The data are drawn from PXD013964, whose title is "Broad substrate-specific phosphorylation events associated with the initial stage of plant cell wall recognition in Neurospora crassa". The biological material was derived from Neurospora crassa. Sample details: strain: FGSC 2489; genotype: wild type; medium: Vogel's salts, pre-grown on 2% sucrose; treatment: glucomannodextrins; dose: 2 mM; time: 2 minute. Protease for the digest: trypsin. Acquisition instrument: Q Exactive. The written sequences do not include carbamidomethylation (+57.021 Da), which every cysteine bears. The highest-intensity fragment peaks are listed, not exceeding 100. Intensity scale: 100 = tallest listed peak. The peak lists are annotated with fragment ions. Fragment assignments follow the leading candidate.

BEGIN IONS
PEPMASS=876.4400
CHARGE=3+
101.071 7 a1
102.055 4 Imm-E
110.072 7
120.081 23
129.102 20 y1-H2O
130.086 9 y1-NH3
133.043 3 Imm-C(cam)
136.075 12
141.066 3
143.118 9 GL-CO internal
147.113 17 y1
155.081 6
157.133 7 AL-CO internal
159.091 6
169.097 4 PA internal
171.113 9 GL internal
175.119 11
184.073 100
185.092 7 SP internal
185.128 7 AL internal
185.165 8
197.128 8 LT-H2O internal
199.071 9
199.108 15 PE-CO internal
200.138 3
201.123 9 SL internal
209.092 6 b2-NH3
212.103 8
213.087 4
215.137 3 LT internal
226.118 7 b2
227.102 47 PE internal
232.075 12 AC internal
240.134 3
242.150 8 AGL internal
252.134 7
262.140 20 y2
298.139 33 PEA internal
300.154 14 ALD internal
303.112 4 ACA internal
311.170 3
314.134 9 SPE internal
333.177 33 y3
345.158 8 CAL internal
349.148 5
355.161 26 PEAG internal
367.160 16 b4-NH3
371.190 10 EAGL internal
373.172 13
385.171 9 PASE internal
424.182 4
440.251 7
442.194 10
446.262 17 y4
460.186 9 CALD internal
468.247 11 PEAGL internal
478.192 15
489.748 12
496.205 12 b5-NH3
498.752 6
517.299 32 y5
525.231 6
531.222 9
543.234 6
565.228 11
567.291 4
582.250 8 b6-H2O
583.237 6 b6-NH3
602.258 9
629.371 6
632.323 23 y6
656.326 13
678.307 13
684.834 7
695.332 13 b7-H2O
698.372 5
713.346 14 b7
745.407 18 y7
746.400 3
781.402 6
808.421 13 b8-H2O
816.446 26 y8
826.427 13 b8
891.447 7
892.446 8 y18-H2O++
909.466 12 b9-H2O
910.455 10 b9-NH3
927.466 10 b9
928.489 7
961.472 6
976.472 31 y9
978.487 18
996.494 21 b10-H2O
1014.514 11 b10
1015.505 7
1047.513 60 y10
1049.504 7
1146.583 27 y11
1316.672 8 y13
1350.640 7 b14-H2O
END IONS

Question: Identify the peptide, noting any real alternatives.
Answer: QPASESLLTSPEAGLVACALDALADK
Estimated probability: 90%

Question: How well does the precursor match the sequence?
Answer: The error is -6.8 ppm, given a calculated m/z of 876.4459.